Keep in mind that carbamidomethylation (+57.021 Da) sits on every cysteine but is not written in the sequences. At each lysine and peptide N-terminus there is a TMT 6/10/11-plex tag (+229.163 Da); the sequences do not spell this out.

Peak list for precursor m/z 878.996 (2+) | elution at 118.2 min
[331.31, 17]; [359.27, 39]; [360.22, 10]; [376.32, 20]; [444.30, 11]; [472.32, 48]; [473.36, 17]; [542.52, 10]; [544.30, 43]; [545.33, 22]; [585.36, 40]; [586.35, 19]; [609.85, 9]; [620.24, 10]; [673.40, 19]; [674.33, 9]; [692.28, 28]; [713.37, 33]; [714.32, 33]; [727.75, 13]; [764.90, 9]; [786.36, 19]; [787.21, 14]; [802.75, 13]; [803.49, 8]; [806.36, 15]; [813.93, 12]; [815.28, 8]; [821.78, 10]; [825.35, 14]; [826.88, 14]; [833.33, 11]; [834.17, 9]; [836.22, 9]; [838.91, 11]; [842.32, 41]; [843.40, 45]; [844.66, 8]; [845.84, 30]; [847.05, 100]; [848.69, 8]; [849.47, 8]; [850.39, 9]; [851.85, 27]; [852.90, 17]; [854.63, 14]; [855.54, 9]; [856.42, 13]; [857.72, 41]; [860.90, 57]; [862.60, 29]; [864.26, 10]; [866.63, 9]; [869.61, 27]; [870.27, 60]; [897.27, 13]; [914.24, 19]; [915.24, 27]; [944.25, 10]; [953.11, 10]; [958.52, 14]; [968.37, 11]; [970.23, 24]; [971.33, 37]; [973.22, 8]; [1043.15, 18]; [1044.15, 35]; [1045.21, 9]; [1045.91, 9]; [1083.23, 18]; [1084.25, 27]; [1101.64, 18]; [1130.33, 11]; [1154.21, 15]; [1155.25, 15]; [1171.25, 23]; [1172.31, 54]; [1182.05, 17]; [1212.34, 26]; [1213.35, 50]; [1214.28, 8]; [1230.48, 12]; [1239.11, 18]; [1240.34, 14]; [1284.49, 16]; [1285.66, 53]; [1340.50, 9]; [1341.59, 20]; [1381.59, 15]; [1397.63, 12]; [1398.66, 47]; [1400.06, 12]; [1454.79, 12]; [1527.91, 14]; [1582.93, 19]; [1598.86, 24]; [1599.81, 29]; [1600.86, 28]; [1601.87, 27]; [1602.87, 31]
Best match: ENAELERRILER (90%)
Chemical formula: C71[13C]4H130N23[15N]O24; Monoisotopic mass: 1755.9794 Da; Share of listed intensity explained: 21%; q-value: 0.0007; Order not shown by the fragments: E4-L5, R7-I9, L10-R12
Fragment assignments: y6 842.32, y7 971.33, y9 1213.35, y10 1284.49, y11 1398.66, b1 359.27, b3 544.30, b5 786.36, b6 915.24, b9 1340.50, y6-NH3 825.35, y11-NH3 1381.59, b6-H2O 897.27, parent-H2O++ 870.27, b1 M+1 360.22, y9 M+1 1214.28

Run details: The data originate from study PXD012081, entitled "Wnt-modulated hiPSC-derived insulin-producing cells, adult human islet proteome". Organism(s): Homo sapiens. Sample details: run type: fraction series; material: hiPSC-derived pancreatic endocrine cells and adult pancreatic islets (mixed in TMT pool); extract: basic pH reversed-phase peptide fraction. The proteins had been digested by trypsin. Spectra were recorded on Orbitrap Fusion using CID fragmentation. Fragment masses are of low resolution, good to about 0.5 m/z.